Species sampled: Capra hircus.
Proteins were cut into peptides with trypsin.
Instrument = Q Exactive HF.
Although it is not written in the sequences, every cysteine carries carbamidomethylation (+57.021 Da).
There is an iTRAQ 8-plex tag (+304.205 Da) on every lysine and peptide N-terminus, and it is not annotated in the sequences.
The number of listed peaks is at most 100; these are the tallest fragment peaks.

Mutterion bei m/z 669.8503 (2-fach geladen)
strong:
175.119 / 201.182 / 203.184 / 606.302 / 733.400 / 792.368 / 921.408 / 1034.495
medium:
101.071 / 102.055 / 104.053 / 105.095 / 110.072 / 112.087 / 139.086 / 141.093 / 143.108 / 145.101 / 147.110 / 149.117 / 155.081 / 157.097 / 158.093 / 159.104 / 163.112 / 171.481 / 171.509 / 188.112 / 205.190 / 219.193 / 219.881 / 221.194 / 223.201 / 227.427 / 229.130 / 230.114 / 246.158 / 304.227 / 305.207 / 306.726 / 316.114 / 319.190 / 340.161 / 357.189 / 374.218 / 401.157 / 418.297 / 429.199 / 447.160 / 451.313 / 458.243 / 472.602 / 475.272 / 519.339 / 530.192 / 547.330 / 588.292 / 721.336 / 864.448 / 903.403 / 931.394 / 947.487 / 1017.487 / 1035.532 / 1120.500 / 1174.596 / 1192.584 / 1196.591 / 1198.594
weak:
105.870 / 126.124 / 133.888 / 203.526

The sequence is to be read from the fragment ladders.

Taking the precursor at m/z 669.8503 with its charge of 2+, we get a neutral mass of 1337.686 Da.

Beginning at water plus a proton (19.018), read the y ions from the C-terminus:
y1 175.119: +156.101 = R
y2 246.158: +71.039 = A
y3 374.218: +128.060 = Q
y5 606.302: +232.084 = a gap that fits M + T (order open)
y6 721.336: +115.034 = D
y7 792.368: +71.032 = A
y8 921.408: +129.040 = E
What remains between the final y ion and the whole peptide (MH+)? 417.29 = L/I with the terminal +304.21

b ladder from the N-terminus, baseline proton = 1.007:
b1 418.297: +417.290 = L/I with the terminal +304.21
b2 547.330: +129.033 = E
b 733.400: +186.070 = a gap that fits W, or A + D, or E + G (order open)
b 864.448: +131.048 = M

Joining the ladders at b 864.448 and y 374.218: 101.03 = T

The match is the peptide LEADMTQAR. Its calculated mass is 1337.692 Da. Telling L from I takes more than these masses.

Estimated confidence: 0.99
Fragment annotation:
175.12  y1
246.16  y2
374.22  y3
606.30  y5
721.34  y6
792.37  y7
921.41  y8
418.30  b1
547.33  b2
733.40  b4
864.45  b5
158.09  y1-17
229.13  y2-17
357.19  y3-17
458.24  y4-17
588.29  y5-18
903.40  y8-18
947.49  b6-18
519.34  a2
316.11  int EAD
101.07  Imm-Q
102.06  Imm-E
104.05  Imm-M
112.09  Imm-R-17